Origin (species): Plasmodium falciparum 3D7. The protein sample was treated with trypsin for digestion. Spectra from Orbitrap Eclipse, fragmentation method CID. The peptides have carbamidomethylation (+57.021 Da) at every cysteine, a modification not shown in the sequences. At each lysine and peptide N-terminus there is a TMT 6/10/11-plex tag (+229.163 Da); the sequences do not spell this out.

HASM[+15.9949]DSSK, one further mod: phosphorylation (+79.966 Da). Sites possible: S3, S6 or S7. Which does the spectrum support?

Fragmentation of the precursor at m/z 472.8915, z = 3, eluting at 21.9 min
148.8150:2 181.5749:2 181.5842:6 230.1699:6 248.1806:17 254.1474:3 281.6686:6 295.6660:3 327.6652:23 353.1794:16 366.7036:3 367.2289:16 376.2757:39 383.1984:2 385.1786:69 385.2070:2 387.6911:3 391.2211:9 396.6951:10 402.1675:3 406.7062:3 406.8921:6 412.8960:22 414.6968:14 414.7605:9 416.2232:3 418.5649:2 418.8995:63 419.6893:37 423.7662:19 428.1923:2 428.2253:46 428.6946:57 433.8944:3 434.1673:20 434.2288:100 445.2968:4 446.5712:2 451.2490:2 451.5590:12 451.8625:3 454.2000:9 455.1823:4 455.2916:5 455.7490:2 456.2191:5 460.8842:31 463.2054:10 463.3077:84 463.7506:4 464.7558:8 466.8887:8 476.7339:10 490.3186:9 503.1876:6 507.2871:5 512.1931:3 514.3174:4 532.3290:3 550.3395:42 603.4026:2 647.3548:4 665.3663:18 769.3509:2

It is on S3, making the peptide HAS[+79.9663]M[+15.9949]DSSK. Fits S3, not S6: b5++ at 434.1673, y3 at 550.3395 and y4 at 665.3663. Checked against b5++ at 434.1673, y2 at 463.3077 and y3 at 550.3395: S3 fits, no fit for S7.

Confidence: 0.99
Ion assignments: 376.2757: y1, 463.3077: y2, 550.3395: y3, 665.3663: y4, 406.7062: y5++, 367.2289: b1, 434.1673: b5++, 445.2968: y2-H2O, 532.3290: y3-H2O, 647.3548: y4-H2O, 476.7339: y7-H3PO4++, 507.2871: b3-H3PO4, 254.1474: b3-H3PO4++, 327.6652: b4-H3PO4++, 769.3509: b5-H3PO4, 385.1786: b5-H3PO4++, 428.6946: b6-H3PO4++, 512.1931: b7-H2O++, 451.5590: p-CH4SO+++, 466.8887: p-H2O+++, 230.1699: cleaved tag